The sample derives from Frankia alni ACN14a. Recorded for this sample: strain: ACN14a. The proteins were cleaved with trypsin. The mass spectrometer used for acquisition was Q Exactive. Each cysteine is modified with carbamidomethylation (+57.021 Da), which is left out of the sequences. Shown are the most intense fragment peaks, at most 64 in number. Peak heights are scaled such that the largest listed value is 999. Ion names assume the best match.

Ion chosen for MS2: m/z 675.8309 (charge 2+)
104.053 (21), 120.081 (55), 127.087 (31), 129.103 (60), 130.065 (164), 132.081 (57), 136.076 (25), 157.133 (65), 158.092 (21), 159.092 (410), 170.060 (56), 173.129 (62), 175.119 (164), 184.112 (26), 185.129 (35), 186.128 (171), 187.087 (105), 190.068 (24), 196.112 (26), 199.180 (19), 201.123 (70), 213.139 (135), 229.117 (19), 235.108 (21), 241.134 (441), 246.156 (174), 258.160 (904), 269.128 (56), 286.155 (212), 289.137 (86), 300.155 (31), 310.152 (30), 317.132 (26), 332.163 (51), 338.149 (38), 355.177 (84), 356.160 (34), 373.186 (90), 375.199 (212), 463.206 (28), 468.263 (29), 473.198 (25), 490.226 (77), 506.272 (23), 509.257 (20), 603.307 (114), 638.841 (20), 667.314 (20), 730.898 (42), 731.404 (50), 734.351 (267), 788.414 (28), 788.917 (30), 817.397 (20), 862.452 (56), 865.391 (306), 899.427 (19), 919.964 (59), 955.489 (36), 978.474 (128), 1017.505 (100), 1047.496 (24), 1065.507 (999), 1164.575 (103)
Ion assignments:
1065.51: y9
258.16: a2
159.09: imm W
865.39: y7
734.35: y6
286.16: b2
375.20: y3
246.16: y2
175.12: y1
978.47: y8
603.31: y5
1164.58: y10
373.19: b3
355.18: b3-H2O
490.23: y4
201.12: internal SL
173.13: internal SL-CO
332.16: internal SLM
468.26: b4-H2O
463.21: internal SLMM
473.20: y4-NH3
1047.50: y9-H2O
104.05: imm M
158.09: y1-NH3
667.31: parent-NH3^2
229.12: internal ID
Sequences that fit: {"WVSLMMIDEAR": "99%"}
Molecular formula: C59H95N15O17S2 | Explained intensity: 67% | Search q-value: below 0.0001 | Species: Frankia alni